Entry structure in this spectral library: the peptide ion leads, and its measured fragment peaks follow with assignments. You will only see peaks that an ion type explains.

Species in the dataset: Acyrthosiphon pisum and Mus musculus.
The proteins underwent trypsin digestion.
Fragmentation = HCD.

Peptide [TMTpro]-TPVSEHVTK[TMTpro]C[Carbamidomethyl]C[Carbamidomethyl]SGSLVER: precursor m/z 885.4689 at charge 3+
110.071	32	imm(H)
175.119	49	y1
304.161	7	y2
305.214	15	tag ion
354.141	3	internal-SEH
378.267	14	a1
403.230	6	y3
406.262	82	b1
413.203	4	internal-PVSE
478.262	15	b6 2+
516.314	4	y4
527.796	3	b7 2+
550.262	9	internal-PVSEH
574.388	6	a3
602.383	20	b3
603.346	5	y5
649.330	8	internal-PVSEHV
660.367	11	y6
671.404	3	b4-H2O
689.415	11	b4
747.399	12	y7
750.383	10	y10 2+
790.462	6	a5
794.471	6	b9 2+
800.448	5	b5-H2O
800.909	19	y11 2+
818.458	42	b5
850.443	14	y12 2+
879.464	9	parent-H2O 3+
879.797	27	parent-NH3 3+
907.430	15	y8
918.972	21	y13 2+
927.523	6	a6
955.517	20	b6
983.493	5	y14 2+
983.994	7	y14 2+ 13C
1026.597	3	a7
1027.010	15	y15 2+
1054.585	11	b7
1067.460	33	y9
1116.066	4	y17-H2O 2+
1116.564	9	y17-NH3 2+
1125.070	60	y17 2+
1125.572	100	y17 2+ 13C
1155.635	3	b8
1232.127	3	b17-NH3 2+
1232.623	5	b17-NH3 2+ 13C
1240.633	14	b17 2+
1241.133	27	b17 2+ 13C
1499.760	10	y10
1600.810	24	y11
1699.877	8	y12
Conf.: 99%

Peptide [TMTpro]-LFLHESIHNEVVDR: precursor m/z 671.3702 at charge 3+
110.071	100	imm(H)
112.087	2	imm(R-NH3)
120.081	8	imm(F)
158.092	3	y1-NH3
175.119	32	y1
239.114	2	internal-HE-CO
244.093	2	internal-NE
249.098	2	internal-HE-H2O
251.151	3	internal-LH
252.109	4	internal-HN
267.109	4	internal-HE
273.120	3	y2-NH3
290.146	2	y2
305.215	4	tag ion
343.162	3	internal-NEV
381.152	2	internal-HNE
389.215	3	y3
390.304	3	a1
408.259	13	b4 2+
418.299	15	b1
434.718	10	y7 2+
467.226	2	internal-LHES
472.780	15	b5 2+
480.221	2	internal-HNEV
488.283	8	y4
507.291	14	b6-H2O 2+
516.297	14	b6 2+
537.373	2	a2
563.833	3	b7-H2O 2+
565.368	31	b2
590.292	2	y10-H2O 2+
617.326	7	y5
641.369	2	b8 2+
650.457	5	a3
665.698	4	parent-NH3 3+
667.827	5	y11 2+
678.452	53	b3
698.389	2	b9 2+
698.892	2	b9 2+ 13C
714.342	4	y6-NH3
731.369	31	y6
762.911	3	b10 2+
787.516	3	a4
815.511	5	b4
851.401	3	y7-NH3
868.428	33	y7
919.487	2	b13 2+
944.554	4	b5
981.513	9	y8
1013.576	2	b6-H2O
1031.587	4	b6
1050.534	2	y9-H2O
1051.524	2	y9-NH3
1068.545	23	y9
1144.670	2	b7
1179.576	3	y10-H2O
1180.574	3	y10-H2O 13C
1197.588	17	y10
1334.647	9	y11
1447.732	2	y12
1448.733	3	y12 13C
1594.797	2	y13
1595.801	2	y13 13C
Conf.: 99%

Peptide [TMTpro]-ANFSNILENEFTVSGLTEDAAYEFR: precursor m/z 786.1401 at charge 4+
120.081	78	imm(F)
136.076	100	imm(Y)
175.119	26	y1
226.119	11	y3 2+
258.109	5	internal-DAA
305.215	13	tag ion
322.188	7	y2
348.257	8	a1
490.295	12	b2
614.294	9	y4
637.365	6	b3
685.329	7	y5
706.383	6	b4-H2O
724.392	7	b4
756.366	12	y6
838.438	37	b5
871.394	12	y7
951.523	13	b6
1000.433	6	y8
1101.483	11	y9
1358.623	7	y12
Conf.: 99%